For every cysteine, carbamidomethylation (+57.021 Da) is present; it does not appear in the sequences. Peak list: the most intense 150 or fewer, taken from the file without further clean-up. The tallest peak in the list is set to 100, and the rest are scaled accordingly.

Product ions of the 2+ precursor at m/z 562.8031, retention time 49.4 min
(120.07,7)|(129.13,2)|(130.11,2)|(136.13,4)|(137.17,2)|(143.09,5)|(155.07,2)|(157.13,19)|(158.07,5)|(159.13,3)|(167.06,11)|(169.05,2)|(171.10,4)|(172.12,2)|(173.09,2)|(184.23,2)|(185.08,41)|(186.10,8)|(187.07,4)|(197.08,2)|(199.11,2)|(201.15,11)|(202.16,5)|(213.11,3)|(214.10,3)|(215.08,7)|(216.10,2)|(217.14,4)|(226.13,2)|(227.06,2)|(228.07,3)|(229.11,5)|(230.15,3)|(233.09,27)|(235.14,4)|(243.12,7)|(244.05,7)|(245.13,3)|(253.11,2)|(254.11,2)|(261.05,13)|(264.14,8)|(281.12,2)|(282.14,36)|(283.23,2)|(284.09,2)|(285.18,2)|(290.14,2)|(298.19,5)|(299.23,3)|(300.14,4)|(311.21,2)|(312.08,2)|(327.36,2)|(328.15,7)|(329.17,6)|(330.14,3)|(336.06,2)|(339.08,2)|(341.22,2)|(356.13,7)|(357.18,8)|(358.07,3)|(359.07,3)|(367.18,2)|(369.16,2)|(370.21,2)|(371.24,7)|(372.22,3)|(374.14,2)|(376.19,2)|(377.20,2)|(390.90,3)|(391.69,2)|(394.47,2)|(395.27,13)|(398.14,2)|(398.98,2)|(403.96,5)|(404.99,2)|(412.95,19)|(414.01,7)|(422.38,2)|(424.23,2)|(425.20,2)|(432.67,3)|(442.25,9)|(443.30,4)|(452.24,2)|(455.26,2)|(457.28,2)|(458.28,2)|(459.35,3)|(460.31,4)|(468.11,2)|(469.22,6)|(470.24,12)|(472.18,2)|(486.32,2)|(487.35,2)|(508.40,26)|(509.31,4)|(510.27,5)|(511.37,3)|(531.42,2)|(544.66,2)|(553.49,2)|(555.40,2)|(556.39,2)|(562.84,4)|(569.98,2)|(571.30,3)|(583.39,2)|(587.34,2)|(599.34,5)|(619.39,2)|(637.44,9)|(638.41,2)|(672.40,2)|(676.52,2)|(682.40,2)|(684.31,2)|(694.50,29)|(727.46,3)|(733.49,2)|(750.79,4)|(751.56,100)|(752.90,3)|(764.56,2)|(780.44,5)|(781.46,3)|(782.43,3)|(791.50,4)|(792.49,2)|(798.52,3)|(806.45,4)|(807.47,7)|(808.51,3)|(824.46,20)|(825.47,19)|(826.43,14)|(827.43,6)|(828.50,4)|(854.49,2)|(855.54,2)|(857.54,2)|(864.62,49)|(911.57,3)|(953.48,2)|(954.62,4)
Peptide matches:
- EMLGGEIIPR[+10.0083], high
Modifications: a heavy SILAC label on R10
Elemental formula: C42[13C]6H83N9[15N]4O15S
Calculated mass: 1123.5935 Da
Bond coverage: 8 of 9
Protein: DNA damage-binding protein 1 (DDB1, Q16531)
Observed mass: 1123.592 Da
Stretches of unproven order: E1-M2
Peaks accounted for: y1-H2O (167.06) | y1 (185.08) | a2 (233.09) | b2-H2O (243.12) | b2 (261.05) | y2 (282.14) | b3-H2O (356.13) | y3 (395.27) | b5-H2O (470.24) | y4 (508.40) | y4 isotope (509.31) | b6-H2O (599.34) | y5-H2O (619.39) | y5 (637.44) | y5 isotope (638.41) | y6 (694.50) | y7-H2O (733.49) | y7 (751.56) | y8 (864.62)

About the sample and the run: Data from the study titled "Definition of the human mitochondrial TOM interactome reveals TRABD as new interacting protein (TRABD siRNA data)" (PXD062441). Sample from Homo sapiens. Recorded for this sample: strain: HEK293 Flp-In T-REx; material: whole cell lysate; medium: SILAC DMEM high glucose with 10% dialyzed FBS; time: 72 h after siRNA transfection; silac mix: TRABD siRNA versus non-targeting siRNA. Protease used: trypsin. The fragmentation method was HCD, and the measurements were made on Orbitrap Ascend. The fragment scans are low resolution (about ±0.5 m/z).